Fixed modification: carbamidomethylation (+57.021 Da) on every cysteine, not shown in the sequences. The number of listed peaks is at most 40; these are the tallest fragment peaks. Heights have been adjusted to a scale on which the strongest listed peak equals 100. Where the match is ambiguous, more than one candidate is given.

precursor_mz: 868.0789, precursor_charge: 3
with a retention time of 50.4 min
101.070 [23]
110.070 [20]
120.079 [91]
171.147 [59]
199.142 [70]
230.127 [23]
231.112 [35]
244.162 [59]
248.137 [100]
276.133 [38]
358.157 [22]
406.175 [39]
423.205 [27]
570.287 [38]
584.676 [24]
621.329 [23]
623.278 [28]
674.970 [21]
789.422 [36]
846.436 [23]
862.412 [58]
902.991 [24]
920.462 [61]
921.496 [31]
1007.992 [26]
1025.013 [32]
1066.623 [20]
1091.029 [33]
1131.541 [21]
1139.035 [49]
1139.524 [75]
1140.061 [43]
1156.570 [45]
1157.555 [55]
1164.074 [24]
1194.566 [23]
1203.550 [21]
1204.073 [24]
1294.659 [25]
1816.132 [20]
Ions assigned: {"101.070": "a1", "110.070": "immonium H", "120.079": "immonium F", "244.162": "y2", "248.137": "a2", "276.133": "b2", "406.175": "b3-NH3", "423.205": "b3", "570.287": "y5", "846.436": "y15 2+", "862.412": "p-NH3 3+", "1025.013": "y18 2+", "1139.524": "y10-H2O", "1157.555": "y10", "1164.074": "y20 2+", "1194.566": "b10"}
Assignment: QFFMEDIVLANHPDIFN[+0.9840]PDNPK [55%]; QFFMEDIVLAN[+0.9840]HPDIFNPDNPK [35%]
Protein's organism: Homo sapiens

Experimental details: The analysed material came from Homo sapiens. The protease used was trypsin. The fragmentation method was HCD.